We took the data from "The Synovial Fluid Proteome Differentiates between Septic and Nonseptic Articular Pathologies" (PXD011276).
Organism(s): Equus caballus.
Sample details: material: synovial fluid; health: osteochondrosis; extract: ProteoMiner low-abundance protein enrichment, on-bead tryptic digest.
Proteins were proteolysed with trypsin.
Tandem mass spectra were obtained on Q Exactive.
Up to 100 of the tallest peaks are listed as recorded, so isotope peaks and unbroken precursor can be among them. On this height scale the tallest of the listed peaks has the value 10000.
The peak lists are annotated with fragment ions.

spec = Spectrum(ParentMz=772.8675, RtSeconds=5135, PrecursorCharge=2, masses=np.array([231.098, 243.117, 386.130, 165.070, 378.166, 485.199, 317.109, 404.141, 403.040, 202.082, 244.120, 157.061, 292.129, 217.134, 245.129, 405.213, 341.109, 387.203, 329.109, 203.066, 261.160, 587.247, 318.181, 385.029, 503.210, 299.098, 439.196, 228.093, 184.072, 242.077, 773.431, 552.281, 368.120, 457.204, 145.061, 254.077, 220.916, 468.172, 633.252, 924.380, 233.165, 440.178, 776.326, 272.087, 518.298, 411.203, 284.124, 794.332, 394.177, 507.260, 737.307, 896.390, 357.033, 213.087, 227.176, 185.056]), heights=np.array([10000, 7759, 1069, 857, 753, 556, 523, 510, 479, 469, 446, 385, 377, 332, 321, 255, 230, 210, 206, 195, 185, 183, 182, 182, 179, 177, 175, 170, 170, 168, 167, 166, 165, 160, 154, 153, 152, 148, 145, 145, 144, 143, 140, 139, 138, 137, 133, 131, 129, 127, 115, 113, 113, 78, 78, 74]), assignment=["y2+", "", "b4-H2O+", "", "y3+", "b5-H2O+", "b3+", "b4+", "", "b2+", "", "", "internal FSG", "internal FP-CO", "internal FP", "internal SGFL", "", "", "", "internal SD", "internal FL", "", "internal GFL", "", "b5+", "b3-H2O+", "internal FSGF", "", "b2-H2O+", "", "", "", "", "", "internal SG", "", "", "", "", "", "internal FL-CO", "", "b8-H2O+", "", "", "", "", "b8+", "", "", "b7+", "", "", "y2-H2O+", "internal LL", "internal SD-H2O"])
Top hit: [+57.0215]-GSDSVFSGFLLFPD, probability 0.75
Precursor neutral mass: 1543.720 Da